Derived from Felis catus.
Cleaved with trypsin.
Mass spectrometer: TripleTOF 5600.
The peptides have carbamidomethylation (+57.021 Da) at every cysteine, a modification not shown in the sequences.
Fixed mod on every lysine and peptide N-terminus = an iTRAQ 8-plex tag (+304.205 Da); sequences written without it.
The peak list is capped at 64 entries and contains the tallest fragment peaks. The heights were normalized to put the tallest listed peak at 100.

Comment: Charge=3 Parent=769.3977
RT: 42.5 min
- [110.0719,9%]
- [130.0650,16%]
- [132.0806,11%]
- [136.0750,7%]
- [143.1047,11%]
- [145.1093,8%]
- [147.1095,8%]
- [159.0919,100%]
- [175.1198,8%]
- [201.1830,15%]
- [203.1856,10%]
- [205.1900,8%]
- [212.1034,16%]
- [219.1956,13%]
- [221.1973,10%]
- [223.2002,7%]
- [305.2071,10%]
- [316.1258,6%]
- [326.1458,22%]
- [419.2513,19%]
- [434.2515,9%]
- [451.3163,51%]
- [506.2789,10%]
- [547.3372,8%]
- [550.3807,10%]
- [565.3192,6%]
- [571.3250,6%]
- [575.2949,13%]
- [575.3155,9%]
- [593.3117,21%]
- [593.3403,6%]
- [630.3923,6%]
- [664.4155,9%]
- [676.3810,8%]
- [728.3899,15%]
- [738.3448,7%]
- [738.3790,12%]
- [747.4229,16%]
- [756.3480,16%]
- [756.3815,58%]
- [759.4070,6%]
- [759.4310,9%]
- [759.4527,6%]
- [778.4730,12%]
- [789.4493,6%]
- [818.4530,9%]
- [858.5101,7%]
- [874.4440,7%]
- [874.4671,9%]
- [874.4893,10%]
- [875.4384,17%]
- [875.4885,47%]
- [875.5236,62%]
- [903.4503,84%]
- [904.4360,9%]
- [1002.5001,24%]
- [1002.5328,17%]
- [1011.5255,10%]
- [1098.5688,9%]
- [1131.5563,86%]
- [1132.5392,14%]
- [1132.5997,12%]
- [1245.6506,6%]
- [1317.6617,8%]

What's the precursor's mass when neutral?
Mass (neutral) 2305.171 Da, computed as (m/z − 1.00728) × 3.

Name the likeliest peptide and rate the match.
ELEAAGWFSHDEVATALR (99%)

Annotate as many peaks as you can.
175.12 = y1; 630.39 = y6; 759.43 = y7; 874.47 = y8; 1011.53 = y9; 1098.57 = y10; 434.25 = b1; 547.34 = b2; 676.38 = b3; 747.42 = b4; 818.45 = b5; 875.49 = b6; 110.07 = imm H; 159.09 = imm W

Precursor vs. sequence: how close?
With a calculated m/z of 769.3955, the error comes to +2.9 ppm.

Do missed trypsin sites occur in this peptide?
Count: 0.

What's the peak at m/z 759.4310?
It is y7 at m/z 759.4310: the last 7 residues (EVATALR), charge 1+.

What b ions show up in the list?
b1, b2, b3, b4, b5 and b6.